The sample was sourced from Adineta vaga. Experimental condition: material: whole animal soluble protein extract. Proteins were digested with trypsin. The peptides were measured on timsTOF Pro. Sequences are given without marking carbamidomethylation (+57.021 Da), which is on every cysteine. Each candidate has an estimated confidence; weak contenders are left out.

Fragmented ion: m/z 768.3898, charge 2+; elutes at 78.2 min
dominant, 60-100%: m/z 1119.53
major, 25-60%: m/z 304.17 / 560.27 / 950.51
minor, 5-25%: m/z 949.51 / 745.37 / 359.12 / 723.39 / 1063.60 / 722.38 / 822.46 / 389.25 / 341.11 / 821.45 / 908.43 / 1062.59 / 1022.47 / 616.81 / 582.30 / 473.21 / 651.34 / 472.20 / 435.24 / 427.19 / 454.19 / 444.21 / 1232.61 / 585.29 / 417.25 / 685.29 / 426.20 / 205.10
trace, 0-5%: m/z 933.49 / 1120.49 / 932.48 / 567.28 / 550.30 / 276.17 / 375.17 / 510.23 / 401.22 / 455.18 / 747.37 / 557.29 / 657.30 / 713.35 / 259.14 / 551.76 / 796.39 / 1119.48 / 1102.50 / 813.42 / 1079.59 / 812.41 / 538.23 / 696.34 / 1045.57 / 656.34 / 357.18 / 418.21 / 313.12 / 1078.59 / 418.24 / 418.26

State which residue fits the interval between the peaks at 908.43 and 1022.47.
A residue mass of 114.04, that of asparagine (N), matches the observed gap of 114.04.

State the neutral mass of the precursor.
First m/z − 1.00728, then × 2: 1534.765 Da.

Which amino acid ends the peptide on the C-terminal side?
Arginine [R].

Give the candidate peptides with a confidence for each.
1. FGVIPNYYFPYR	99%

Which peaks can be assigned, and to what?
205.10 (b2); 276.17 (a3); 304.17 (b3); 375.17 (PNY internal); 389.25 (a4); 417.25 (b4); 418.21 (y3-17); 435.24 (y3); 538.23 (PNYY internal); 551.76 (y8-17^2); 560.27 (y8^2); 582.30 (y4); 616.81 (y9^2); 685.29 (PNYYF internal); 745.37 (y5); 908.43 (y6); 1022.47 (y7); 1102.50 (y8-17); 1119.53 (y8); 1232.61 (y9)

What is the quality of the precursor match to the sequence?
The m/z should be 768.3877 in theory, so the error is +2.7 ppm.

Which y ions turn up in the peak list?
y3, y4, y5, y6, y7, y8 and y9.